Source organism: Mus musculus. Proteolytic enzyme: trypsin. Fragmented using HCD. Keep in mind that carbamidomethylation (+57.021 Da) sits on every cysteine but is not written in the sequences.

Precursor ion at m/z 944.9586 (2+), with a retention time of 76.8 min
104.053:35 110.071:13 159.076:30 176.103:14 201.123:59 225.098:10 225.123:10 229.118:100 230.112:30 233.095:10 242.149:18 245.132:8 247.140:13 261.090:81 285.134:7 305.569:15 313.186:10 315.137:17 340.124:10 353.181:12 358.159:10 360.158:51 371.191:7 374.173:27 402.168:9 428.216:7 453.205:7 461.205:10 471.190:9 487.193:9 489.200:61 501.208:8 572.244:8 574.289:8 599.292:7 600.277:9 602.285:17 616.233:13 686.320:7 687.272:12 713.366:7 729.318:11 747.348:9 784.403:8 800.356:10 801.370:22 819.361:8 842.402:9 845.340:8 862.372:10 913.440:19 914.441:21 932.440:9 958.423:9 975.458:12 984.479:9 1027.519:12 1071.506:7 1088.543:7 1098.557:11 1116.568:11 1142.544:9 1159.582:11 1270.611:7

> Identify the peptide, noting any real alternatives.
DLMELQALIDSHFEAR[Deamidated] [strong]

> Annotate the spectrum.
104.053 (imm(M)); 110.071 (imm(H)); 159.076 (y_1-NH3); 176.103 (y_1); 201.123 (a_2); 225.098 (internal SH); 229.118 (b_2); 230.112 (y_2-NH3); 233.095 (internal ME-CO); 242.149 (internal LQ); 245.132 (internal LM); 247.140 (y_2); 261.090 (internal ME); 285.134 (internal HF); 313.186 (internal LQA); 340.124 (internal DSH); 353.181 (internal ELQ-H2O); 360.158 (b_3); 371.191 (internal ELQ); 374.173 (internal LME); 461.205 (a_4); 471.190 (b_4-H2O); 487.193 (internal DSHF); 489.200 (b_4); 501.208 (internal SHFE); 574.289 (a_5); 602.285 (b_5); 729.318 (y_6-H2O); 747.348 (y_6); 801.370 (b_7); 845.340 (y_7-NH3); 862.372 (y_7); 958.423 (y_8-NH3); 975.458 (y_8); 1071.506 (y_9-NH3); 1088.543 (y_9); 1142.544 (y_10-NH3); 1159.582 (y_10); 1270.611 (y_11-NH3)

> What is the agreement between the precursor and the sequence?
Error in ppm: -0.5 (calculated m/z 944.9591).

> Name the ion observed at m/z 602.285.
The peak at m/z 602.285 is assigned to b_5, which represents the first 5 residues (DLMEL), charge 1+.

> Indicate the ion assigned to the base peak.
The ion b_2 gives the peak at m/z 229.118; it corresponds to the first 2 residues (DL), charge 1+.